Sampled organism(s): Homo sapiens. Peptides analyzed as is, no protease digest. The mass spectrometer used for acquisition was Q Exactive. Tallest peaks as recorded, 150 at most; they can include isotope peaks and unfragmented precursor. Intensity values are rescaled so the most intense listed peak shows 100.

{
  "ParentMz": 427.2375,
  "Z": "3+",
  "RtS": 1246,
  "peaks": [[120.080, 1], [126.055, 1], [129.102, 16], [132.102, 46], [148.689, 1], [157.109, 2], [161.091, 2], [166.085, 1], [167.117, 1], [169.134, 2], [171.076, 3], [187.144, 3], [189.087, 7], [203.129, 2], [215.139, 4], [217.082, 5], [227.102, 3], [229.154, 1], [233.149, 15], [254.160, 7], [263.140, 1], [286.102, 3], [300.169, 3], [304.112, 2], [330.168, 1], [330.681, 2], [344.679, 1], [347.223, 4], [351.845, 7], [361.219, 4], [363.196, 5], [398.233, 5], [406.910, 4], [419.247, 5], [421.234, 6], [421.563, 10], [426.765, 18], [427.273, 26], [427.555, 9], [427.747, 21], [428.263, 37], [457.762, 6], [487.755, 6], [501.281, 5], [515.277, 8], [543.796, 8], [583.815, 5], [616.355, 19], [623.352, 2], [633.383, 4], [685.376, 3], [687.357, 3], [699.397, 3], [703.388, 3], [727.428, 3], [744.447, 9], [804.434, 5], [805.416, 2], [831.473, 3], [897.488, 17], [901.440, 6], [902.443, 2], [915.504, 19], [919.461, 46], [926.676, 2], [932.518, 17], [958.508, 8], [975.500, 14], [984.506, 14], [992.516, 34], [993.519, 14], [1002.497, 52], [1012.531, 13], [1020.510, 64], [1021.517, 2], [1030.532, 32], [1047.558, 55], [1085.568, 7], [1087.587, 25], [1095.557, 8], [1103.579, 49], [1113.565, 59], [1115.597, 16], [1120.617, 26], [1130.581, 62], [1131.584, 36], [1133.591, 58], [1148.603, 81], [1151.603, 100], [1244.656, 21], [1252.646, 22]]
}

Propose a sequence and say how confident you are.
KPRSFKSTDTL 99%

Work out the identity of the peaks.
132.102 = y1; 233.149 = y2; 1151.603 = y10; 616.355 = b5; 744.447 = b6; 831.473 = b7; 1047.558 = b9; 1148.603 = b10; 215.139 = y2-18; 330.168 = y3-18; 1133.591 = y10-18; 300.169 = b5-17^2+; 727.428 = b6-17; 915.504 = b8-17; 457.762 = b8-18^2+; 1030.532 = b9-17; 515.277 = b9-18^2+; 1130.581 = b10-18; 421.234 = parent-18^3+; 421.563 = parent-17^3+; 161.091 = int(ST-28); 171.076 = int(ST-18); 189.087 = int(ST); 217.082 = int(TD); 254.160 = int(PR); 286.102 = int(STD-18); 304.112 = int(STD); 703.388 = int(PRSFKS); 120.080 = immonium F; 1131.584 = b10-18 isotope

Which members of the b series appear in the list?
b5, b6, b7, b9 and b10.

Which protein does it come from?
Jerky protein homolog-like (JRKL, Q9Y4A0), residues 233 to 243.

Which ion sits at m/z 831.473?
For m/z 831.473, the assignment is b7: the first 7 residues (KPRSFKS), charge 1+.

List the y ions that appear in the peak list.
y1, y2 and y10.